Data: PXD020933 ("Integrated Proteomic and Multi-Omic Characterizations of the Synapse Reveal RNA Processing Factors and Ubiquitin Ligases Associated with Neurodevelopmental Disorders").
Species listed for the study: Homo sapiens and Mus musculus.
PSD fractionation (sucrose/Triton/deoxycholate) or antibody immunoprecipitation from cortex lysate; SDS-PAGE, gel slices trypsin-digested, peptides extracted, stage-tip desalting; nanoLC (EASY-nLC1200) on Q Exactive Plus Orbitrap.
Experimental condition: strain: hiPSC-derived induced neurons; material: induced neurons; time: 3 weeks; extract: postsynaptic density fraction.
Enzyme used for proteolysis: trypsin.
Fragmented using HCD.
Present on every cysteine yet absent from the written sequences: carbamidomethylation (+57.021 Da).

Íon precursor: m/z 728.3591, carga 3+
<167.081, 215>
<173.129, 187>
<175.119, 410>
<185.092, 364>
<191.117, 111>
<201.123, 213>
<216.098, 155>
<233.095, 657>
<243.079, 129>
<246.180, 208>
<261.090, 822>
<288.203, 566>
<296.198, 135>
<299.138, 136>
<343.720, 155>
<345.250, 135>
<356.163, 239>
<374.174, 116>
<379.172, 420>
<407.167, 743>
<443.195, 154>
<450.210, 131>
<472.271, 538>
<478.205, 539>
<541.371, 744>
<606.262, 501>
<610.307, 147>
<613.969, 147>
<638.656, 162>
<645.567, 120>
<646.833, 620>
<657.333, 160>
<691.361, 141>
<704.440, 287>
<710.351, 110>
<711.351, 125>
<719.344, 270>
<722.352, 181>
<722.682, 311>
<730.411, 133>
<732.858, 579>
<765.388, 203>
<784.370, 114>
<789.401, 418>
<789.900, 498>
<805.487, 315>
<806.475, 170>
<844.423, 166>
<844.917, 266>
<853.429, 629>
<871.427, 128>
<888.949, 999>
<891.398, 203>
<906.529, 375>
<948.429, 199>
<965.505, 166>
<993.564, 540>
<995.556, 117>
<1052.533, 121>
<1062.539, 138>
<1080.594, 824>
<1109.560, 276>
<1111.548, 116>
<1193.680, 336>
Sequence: [Gln->pyro-Glu]-QASHAQLGDAYDQEIRELR - 0.99
PTMs: cyclisation to pyroglutamate on the N-terminus | Formula: C92H143N29O33 | Matched intensity: 49% | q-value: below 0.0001
Ion assignments: 175.119 -> y1, 288.203 -> y2, 343.720 -> y5++, 379.172 -> a4, 407.167 -> b4, 450.210 -> a5, 472.271 -> y7++, 478.205 -> b5, 606.262 -> b6, 638.656 -> y16+++, 646.833 -> y10++, 719.344 -> b7, 722.352 -> parent-H2O+++, 722.682 -> parent-NH3+++, 732.858 -> y12++, 789.401 -> y13++, 789.900 -> y13++ isotope, 844.423 -> y14-H2O++, 844.917 -> y14-NH3++, 853.429 -> y14++, 888.949 -> y15++, 891.398 -> b9, 948.429 -> b17++